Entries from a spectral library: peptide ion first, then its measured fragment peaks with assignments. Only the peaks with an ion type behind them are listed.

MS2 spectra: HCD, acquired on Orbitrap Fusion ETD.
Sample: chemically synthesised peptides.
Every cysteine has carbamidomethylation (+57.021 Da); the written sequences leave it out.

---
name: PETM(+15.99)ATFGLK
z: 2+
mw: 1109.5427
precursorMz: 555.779
mz_values: [884.453, 199.107, 227.102, 820.454, 546.773, 523.778, 1013.496, 949.499, 636.370, 147.113, 783.406, 129.102, 317.219, 328.149, 464.285, 120.081, 130.086, 565.336, 719.406, 851.356, 995.485, 833.356, 442.729, 260.196, 546.222, 475.184, 629.260, 647.267, 946.432, 310.139, 410.731, 866.442, 411.183, 205.096, 787.355]
intensity_values: [100, 79, 78, 76, 71, 64, 51, 40, 35, 32, 20, 19, 18, 18, 16, 15, 14, 14, 14, 11, 10, 10, 8, 8, 7, 6, 6, 6, 5, 3, 3, 2, 2, 2, 2]
ion: ["y8", "a2", "b2", "y8-CH4SO", "parent-H2O^2+", "parent-CH4SO^2+", "y9", "y9-CH4SO", "y6", "y1", "y7", "y1-H2O", "y3", "b3", "y4", "immonium F", "y1-NH3", "y5", "y7-CH4SO", "b8", "y9-H2O", "b8-H2O", "y8^2+", "y2", "b5", "b4", "b6-H2O", "b6", "b9-H2O", "b3-H2O", "y8-CH4SO^2+", "y8-H2O", "b4-CH4SO", "internal-FG", "b8-CH4SO"]
Estimated confidence: 0.99

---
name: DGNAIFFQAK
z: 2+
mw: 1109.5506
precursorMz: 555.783
mz_values: [640.344, 753.429, 287.098, 358.135, 493.276, 824.467, 218.150, 269.088, 346.208, 423.202, 173.055, 329.181, 330.139, 129.102, 147.112, 340.125, 328.197, 120.081, 494.242, 454.192, 145.060, 172.072, 276.134, 186.087, 546.775, 443.224, 243.108, 471.218, 259.103, 295.142, 158.092, 938.507, 623.320, 341.106, 299.174, 101.071, 130.086, 347.170, 261.160]
intensity_values: [100, 53, 42, 38, 26, 22, 11, 11, 11, 9, 8, 8, 7, 6, 6, 6, 6, 5, 5, 4, 4, 4, 4, 4, 4, 3, 3, 3, 3, 3, 3, 3, 3, 3, 3, 3, 2, 2, 2]
ion: ["y5", "y6", "b3", "b4", "y4", "y7", "y2", "b3-H2O", "y3", "internal-FFQ", "b2", "y3-NH3", "a4", "y1-H2O", "y1", "b4-H2O", "y3-H2O", "immonium F", "internal-FFQA", "b5-NH3", "a2", "internal-GN", "internal-FQ", "internal-NA", "parent-H2O^2+", "a5", "internal-GNA", "b5", "a3", "internal-FF", "internal-NA-CO", "y8", "y5-NH3", "b4-NH3", "internal-NAI", "immonium Q", "y1-NH3", "internal-FQA", "internal-IF"]
Estimated confidence: 0.99

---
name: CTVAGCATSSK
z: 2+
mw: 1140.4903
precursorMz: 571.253
mz_values: [781.350, 880.419, 710.312, 262.085, 234.090, 343.144, 244.074, 562.247, 361.153, 653.290, 562.756, 133.043, 981.463, 422.226, 493.261, 129.102, 432.192, 321.176, 201.123, 763.335, 130.087, 147.112, 234.145]
intensity_values: [100, 75, 67, 41, 39, 34, 33, 29, 24, 13, 13, 13, 13, 10, 5, 5, 4, 4, 3, 3, 3, 3, 3]
ion: ["y8", "y9", "y7", "b2", "a2", "b3-H2O", "b2-H2O", "parent-H2O^2+", "b3", "y6", "parent-H2O^2+ iso1", "a1", "y10", "y4", "y5", "y1-H2O", "b4", "y3", "internal-TV", "y8-H2O", "y1-NH3", "y1", "y2"]
Estimated confidence: 0.99

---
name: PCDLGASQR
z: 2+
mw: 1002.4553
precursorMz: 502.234
mz_values: [746.378, 906.409, 518.268, 631.351, 373.117, 258.090, 230.095, 461.244, 390.210, 486.200, 175.119, 453.709, 458.205, 276.064, 889.383, 389.149, 729.354, 133.042, 303.175, 543.220, 888.398, 129.065]
intensity_values: [100, 99, 59, 45, 41, 39, 31, 14, 10, 9, 9, 8, 7, 6, 5, 3, 3, 3, 3, 2, 1, 1]
ion: ["y7", "y8", "y5", "y6", "b3", "b2", "a2", "y4", "y3", "b4", "y1", "y8^2+", "a4", "internal-CD", "y8-NH3", "internal-CDL", "y7-NH3", "immonium C(cam)", "y2", "b5", "y8-H2O", "internal-GA"]
Estimated confidence: 0.99